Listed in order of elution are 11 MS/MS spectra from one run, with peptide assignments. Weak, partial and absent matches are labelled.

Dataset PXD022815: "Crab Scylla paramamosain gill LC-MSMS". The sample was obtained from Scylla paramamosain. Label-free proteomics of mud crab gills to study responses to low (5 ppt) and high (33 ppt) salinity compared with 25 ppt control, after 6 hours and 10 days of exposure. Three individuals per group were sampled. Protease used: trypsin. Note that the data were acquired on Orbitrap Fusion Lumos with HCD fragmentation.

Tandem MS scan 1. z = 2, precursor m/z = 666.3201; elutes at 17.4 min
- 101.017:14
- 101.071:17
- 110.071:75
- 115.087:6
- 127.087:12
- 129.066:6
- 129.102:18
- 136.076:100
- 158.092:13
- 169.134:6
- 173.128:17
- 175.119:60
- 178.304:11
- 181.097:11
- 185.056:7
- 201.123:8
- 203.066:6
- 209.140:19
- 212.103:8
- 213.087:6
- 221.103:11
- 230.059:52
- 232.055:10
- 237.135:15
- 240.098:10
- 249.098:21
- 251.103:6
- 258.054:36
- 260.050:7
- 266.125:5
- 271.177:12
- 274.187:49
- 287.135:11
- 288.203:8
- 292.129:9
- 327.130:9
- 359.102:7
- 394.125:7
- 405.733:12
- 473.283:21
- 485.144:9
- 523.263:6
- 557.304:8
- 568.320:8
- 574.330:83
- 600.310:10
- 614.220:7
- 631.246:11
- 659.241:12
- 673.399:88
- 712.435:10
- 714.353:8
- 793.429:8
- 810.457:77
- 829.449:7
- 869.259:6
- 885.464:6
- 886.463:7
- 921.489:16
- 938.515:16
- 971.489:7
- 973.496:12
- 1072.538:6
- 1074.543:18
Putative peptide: DDYQHVTGQLR (very strong)
Theoretical neutral mass: 1330.6266 Da | Mass error: -0.7 ppm | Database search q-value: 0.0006 | Order taken from the database: D1-Y3, G8-Q9
Assignments: 175.119: y1, 288.203: y2, 473.283: y4, 574.330: y5, 673.399: y6, 810.457: y7, 405.733: y7^2, 938.515: y8, 394.125: b3, 659.241: b5, 158.092: y1-NH3, 271.177: y2-NH3, 557.304: y5-NH3, 793.429: y7-NH3, 921.489: y8-NH3, 203.066: a2, 631.246: a5, 173.128: int VT-CO, 201.123: int VT, 209.140: int HV-CO, 237.135: int HV, 266.125: int QH, 287.135: int TGQ, 292.129: int YQ, 101.071: imm. Q, 110.071: imm. H, 136.076: imm. Y

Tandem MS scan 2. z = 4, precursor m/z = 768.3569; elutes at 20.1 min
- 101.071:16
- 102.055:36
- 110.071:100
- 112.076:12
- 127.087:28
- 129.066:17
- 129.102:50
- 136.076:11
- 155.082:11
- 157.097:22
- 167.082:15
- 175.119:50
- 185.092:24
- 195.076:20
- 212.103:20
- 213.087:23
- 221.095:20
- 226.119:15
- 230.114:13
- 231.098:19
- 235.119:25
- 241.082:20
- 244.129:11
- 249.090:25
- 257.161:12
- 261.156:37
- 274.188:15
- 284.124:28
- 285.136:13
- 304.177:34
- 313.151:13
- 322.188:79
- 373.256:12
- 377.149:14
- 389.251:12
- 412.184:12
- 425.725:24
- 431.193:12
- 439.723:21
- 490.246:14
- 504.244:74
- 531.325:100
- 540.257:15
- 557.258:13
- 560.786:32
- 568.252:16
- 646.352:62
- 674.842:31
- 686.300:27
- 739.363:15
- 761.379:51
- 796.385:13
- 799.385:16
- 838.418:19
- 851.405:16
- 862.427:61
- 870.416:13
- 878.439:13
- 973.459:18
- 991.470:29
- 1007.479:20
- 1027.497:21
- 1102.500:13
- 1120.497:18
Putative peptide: ALHPHGAGHEILDENETEEETDDGTVVR (very strong)
Theoretical neutral mass: 3069.3912 Da | Mass error: +2.4 ppm | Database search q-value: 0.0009 | Taxon: Scylla paramamosain | Order taken from the database: A1-H3, P4-H9, L12-D13, E16-E19, G24-T25
Assignments: 175.119: y1, 274.188: y2, 373.256: y3, 531.325: y5, 646.352: y6, 761.379: y7, 862.427: y8, 991.470: y9, 322.188: b3, 878.439: b9, 439.723: b9^2, 1007.479: b10, 504.244: b10^2, 560.786: b11^2, 674.842: b13^2, 739.363: b14^2, 796.385: b15^2, 257.161: y2-NH3, 973.459: y9-H2O, 1102.500: y10-H2O, 304.177: b3-H2O, 101.071: int GA-CO, 129.066: int GA, 213.087: int ET-H2O, 231.098: int ET, 235.119: int HP, 557.258: int PHGAGH, 102.055: imm. E, 110.071: imm. H

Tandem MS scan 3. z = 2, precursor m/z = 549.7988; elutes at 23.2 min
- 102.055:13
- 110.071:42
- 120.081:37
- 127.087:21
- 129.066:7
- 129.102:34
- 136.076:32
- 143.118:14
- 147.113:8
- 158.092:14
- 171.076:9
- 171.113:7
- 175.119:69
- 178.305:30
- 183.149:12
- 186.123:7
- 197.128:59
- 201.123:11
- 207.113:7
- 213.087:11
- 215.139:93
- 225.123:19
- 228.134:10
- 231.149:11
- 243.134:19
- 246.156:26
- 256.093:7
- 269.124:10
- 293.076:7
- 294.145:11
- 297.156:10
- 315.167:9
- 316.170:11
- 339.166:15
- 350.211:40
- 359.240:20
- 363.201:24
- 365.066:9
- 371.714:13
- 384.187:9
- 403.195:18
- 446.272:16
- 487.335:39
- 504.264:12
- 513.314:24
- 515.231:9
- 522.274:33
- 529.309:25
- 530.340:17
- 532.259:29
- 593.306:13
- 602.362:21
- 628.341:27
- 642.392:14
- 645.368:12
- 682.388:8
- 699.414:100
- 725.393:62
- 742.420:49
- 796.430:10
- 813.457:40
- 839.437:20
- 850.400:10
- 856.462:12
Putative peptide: ELNPDK(+43.01)LAR (strong)
Theoretical neutral mass: 1097.5829 Da | Mass error: +0.1 ppm | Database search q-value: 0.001 | Taxon: Scylla paramamosain | Order taken from the database: E1-L2
Assignments: 175.119: y1, 246.156: y2, 359.240: y3, 530.340: y4, 645.368: y5, 742.420: y6, 371.714: y6^2, 856.462: y7, 243.134: b2, 158.092: y1-NH3, 513.314: y4-NH3, 628.341: y5-NH3, 725.393: y6-NH3, 363.201: y6-NH3^2, 839.437: y7-NH3, 225.123: b2-H2O, 339.166: b3-H2O, 102.055: a1, 215.139: a2, 384.187: int PDK(+43.01)

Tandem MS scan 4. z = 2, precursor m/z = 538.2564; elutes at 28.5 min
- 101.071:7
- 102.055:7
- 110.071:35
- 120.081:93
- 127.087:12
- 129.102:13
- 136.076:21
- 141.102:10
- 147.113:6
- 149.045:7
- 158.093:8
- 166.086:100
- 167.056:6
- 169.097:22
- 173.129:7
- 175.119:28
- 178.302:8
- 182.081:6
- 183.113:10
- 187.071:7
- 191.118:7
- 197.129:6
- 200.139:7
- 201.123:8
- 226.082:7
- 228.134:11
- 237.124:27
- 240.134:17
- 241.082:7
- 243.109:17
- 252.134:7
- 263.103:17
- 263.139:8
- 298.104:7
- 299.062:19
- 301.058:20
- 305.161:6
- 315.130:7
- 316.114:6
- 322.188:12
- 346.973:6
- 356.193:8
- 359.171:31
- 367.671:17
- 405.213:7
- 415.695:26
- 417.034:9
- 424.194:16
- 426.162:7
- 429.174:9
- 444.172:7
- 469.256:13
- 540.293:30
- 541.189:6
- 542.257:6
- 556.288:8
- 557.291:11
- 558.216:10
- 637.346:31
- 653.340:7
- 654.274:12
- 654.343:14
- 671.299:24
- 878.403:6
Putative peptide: INQGEEPAAF (very strong)
Theoretical neutral mass: 1074.4982 Da | Mass error: +0.1 ppm | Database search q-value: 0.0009 | Order taken from the database: I1-N2, G4-E5, P7-A8
Assignments: 166.086: y1, 237.124: y2, 405.213: y4, 228.134: b2, 356.193: b3, 542.257: b5, 671.299: b6, 654.274: b6-NH3, 200.139: a2, 240.134: int PAA, 298.104: int GEE-H2O, 315.130: int QGE, 316.114: int GEE, 429.174: int NQGE, 444.172: int QGEE, 101.071: imm. Q, 102.055: imm. E, 120.081: imm. F

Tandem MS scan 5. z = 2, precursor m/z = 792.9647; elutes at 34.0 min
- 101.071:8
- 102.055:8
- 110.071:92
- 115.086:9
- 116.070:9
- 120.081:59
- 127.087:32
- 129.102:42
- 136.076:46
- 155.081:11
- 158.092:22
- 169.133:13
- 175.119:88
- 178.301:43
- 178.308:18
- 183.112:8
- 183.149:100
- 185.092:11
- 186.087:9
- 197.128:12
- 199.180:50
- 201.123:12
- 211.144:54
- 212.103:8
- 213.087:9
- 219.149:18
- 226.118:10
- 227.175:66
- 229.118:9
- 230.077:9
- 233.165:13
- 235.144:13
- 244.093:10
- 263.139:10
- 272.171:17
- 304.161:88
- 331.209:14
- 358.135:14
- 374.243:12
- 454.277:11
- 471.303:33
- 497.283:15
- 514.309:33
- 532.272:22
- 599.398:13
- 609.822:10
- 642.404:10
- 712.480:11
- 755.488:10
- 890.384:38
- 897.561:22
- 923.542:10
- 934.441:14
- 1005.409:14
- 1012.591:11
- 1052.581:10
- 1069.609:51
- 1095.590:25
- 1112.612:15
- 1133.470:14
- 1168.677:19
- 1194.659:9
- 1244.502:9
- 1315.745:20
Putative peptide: (+43.01)-ILFVGDNALKPAKR (weak)
Assignments: 175.119: y1, 471.303: y4, 599.398: y5, 712.480: y6, 897.561: y8, 1012.591: y9, 1069.609: y10, 1168.677: y11, 1315.745: y12, 158.092: y1-NH3, 454.277: y4-NH3, 1052.581: y10-NH3, 1194.659: b11-NH3, 129.102: a1, 358.135: int GDNA, 120.081: imm. F

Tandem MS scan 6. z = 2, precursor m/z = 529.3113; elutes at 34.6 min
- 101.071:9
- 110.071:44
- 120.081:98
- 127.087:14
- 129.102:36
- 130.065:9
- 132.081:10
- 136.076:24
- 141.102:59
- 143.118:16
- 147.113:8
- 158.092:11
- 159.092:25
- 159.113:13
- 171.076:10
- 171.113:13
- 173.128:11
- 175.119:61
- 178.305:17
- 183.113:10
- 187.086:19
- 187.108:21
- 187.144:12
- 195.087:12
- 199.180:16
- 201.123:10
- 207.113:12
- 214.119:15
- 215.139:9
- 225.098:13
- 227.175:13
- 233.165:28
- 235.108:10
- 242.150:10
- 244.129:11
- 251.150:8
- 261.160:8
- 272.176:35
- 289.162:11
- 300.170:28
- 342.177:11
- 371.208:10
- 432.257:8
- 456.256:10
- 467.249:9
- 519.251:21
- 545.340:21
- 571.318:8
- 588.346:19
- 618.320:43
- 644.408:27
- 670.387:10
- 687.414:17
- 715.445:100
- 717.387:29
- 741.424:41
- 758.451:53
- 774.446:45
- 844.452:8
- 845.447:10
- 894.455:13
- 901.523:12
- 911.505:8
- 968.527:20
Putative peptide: LWAVIK(+43.01)ER (moderate)
Assignments: 175.119: y1, 588.346: y4, 687.414: y5, 758.451: y6, 300.170: b2, 371.208: b3, 158.092: y1-NH3, 571.318: y4-NH3, 670.387: y5-NH3, 741.424: y6-NH3, 272.176: a2, 159.092: imm. W

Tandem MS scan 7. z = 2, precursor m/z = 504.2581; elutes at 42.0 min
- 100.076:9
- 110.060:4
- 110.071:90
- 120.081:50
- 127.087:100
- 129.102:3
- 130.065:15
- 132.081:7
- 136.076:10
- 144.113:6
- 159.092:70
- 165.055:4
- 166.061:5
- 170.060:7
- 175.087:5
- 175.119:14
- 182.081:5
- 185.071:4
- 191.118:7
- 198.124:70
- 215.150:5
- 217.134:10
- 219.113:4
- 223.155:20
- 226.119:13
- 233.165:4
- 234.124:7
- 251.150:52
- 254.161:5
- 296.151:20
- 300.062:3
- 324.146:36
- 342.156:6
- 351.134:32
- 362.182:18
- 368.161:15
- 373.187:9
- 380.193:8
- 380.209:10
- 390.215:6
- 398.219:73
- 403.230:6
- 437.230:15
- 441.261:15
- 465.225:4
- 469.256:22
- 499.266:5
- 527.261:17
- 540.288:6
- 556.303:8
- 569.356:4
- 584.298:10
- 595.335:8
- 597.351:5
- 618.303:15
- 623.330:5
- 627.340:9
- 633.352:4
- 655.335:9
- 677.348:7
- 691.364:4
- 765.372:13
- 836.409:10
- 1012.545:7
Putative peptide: K(+43.01)AFLHWY (moderate)
Assignments: 182.081: y1, 368.161: y2, 618.303: y4, 765.372: y5, 836.409: y6, 390.215: b3, 226.119: b2-NH3, 373.187: b3-NH3, 623.330: b5-NH3, 144.113: a1, 215.150: a2, 398.219: int FLH, 437.230: int LHW, 469.256: int AFLH, 584.298: int FLHW, 110.071: imm. H, 120.081: imm. F, 136.076: imm. Y, 159.092: imm. W

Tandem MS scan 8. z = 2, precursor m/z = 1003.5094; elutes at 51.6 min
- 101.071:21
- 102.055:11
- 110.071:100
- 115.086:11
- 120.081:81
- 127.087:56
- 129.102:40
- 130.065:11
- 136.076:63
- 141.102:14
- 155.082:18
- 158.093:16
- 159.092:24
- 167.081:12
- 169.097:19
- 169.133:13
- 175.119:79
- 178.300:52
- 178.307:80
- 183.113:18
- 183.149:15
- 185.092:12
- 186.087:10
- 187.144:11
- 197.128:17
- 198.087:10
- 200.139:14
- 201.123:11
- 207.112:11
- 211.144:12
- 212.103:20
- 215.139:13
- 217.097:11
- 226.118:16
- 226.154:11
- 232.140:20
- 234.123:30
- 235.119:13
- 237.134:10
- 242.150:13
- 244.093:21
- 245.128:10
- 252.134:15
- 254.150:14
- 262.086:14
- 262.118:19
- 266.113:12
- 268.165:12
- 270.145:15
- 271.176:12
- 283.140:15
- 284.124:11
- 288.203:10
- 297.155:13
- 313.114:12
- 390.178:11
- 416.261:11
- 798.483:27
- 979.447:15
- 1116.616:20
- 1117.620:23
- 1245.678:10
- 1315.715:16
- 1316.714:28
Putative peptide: NFQDSVAQGFNPATIQIR (strong)
Theoretical neutral mass: 2005.0017 Da | Mass error: +1.3 ppm | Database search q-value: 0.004 | Taxon: Scylla paramamosain | Order taken from the database: N1-F2, D4-V6, A7-Q8, G9-N11, P12-I15
Assignments: 175.119: y1, 288.203: y2, 416.261: y3, 798.483: y7, 1116.616: y10, 1315.715: y12, 262.118: b2, 390.178: b3, 158.093: y1-NH3, 271.176: y2-NH3, 234.123: a2, 252.134: int PAT-H2O, 270.145: int PAT, 283.140: int NPA, 101.071: imm. Q, 120.081: imm. F, 1117.620: y10+i

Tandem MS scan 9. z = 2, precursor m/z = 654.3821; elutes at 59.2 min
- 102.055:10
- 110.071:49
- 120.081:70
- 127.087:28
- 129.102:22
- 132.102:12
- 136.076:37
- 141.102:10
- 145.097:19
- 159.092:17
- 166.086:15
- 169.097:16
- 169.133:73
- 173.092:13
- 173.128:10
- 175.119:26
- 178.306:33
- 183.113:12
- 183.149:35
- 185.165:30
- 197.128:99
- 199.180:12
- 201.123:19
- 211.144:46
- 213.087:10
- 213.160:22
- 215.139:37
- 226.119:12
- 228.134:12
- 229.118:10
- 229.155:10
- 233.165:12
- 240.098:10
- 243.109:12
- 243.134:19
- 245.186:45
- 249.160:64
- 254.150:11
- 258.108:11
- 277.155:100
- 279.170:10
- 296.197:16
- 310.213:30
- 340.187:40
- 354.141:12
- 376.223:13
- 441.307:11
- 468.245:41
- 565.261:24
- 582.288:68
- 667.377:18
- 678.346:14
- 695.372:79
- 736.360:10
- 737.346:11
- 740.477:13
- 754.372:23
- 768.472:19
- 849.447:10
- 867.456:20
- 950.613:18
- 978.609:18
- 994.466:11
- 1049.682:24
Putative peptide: TAPLEQNIPVIL (strong)
Theoretical neutral mass: 1306.7497 Da | Mass error: -0.0 ppm | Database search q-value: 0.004 | Taxon: Scylla paramamosain | Order taken from the database: T1-A2, P3-N7, P9-V10
Assignments: 132.102: y1, 245.186: y2, 441.307: y4, 173.092: b2, 754.372: b7, 867.456: b8, 736.360: b7-H2O, 737.346: b7-NH3, 849.447: b8-H2O, 145.097: a2, 102.055: imm. E

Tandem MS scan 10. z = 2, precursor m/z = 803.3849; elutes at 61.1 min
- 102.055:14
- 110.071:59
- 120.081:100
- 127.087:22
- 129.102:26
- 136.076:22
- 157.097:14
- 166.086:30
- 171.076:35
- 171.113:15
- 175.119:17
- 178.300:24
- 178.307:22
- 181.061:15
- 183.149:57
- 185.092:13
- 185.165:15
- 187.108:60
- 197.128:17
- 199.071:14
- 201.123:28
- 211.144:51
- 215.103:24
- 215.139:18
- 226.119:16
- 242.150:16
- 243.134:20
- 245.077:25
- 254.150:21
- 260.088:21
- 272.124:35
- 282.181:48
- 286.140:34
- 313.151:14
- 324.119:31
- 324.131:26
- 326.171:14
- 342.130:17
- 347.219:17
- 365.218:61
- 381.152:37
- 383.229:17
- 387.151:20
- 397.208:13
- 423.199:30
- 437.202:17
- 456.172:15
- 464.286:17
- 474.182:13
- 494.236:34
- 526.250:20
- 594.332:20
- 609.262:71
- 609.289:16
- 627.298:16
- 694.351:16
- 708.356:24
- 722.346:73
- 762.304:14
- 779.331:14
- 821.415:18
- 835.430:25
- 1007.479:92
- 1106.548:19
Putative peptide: EDPLATVAASDGVDVF (strong)
Theoretical neutral mass: 1604.7570 Da | Mass error: -1.1 ppm | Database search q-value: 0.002 | Taxon: Scylla paramamosain | Order taken from the database: E1-D2, L4-A5, V7-V15
Assignments: 166.086: y1, 245.077: b2, 342.130: b3, 526.250: b5, 627.298: b6, 324.119: b3-H2O, 437.202: b4-H2O, 609.289: b6-H2O, 708.356: b7-H2O, 102.055: a1, 120.081: imm. F

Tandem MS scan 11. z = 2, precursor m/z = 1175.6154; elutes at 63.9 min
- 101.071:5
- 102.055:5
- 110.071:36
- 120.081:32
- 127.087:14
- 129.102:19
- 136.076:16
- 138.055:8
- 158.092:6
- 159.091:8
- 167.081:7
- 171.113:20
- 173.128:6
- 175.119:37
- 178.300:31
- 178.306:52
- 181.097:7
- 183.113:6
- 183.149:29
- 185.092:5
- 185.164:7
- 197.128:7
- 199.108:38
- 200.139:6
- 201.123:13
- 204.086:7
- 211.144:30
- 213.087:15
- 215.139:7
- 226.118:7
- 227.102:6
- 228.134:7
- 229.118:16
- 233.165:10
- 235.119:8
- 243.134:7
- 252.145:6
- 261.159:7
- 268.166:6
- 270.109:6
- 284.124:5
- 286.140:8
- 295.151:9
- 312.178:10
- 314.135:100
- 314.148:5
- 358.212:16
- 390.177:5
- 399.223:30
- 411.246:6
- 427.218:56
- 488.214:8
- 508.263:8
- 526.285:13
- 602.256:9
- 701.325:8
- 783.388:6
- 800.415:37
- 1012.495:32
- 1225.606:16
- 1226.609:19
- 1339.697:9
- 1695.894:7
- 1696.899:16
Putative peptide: (+27.99)-GLDLVEPLFLGGVPDFQNVHR (strong)
Theoretical neutral mass: 2349.2117 Da | Mass error: +1.9 ppm | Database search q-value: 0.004 | Taxon: Scylla paramamosain | Order taken from the database: G1-L2, P7-L10, G11-V13, P14-D15, F16-N18
Assignments: 175.119: y1, 312.178: y2, 411.246: y3, 800.415: y6, 1012.495: y8, 1225.606: y11, 1695.894: y15, 199.108: b2, 314.135: b3, 427.218: b4, 526.285: b5, 158.092: y1-NH3, 295.151: y2-NH3, 508.263: y4-NH3, 783.388: y6-NH3, 181.097: b2-H2O, 171.113: a2, 286.140: a3, 399.223: a4, 183.149: int PL-CO, 185.092: int PD-CO, 197.128: int VP, 201.123: int LD-CO, 211.144: int PL, 213.087: int PD, 227.102: int EP, 228.134: int LGG, 229.118: int LD, 233.165: int LF-CO, 261.159: int LF, 358.212: int PLF, 390.177: int FQN, 488.214: int PDFQ, 602.256: int PDFQN, 701.325: int PDFQNV, 101.071: imm. Q, 102.055: imm. E, 110.071: imm. H, 120.081: imm. F, 1226.609: y11+i